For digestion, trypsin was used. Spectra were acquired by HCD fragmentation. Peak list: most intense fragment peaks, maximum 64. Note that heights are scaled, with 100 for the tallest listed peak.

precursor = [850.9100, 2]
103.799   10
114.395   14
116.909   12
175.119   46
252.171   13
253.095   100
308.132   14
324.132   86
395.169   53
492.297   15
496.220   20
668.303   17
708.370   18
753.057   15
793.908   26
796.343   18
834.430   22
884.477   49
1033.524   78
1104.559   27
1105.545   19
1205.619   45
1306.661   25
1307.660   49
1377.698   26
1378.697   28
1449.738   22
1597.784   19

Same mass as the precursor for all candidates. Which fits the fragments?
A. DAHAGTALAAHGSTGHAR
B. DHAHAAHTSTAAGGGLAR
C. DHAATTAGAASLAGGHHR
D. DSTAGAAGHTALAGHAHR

C
How many b and y ions does each candidate match? 5 for A, 4 for B, 13 for C and 1 for D.

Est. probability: 0.90
Marked peaks:
ion	m/z
y(1)	175.12
y(8)	834.43
y(11)	1033.52
y(12)	1104.56
y(13)	1205.62
y(14)	1306.66
y(15)	1377.70
b(2)	253.10
b(3)	324.13
b(4)	395.17
b(5)	496.22
b(7)	668.30
b(9)	796.34
y(15) iso1	1378.70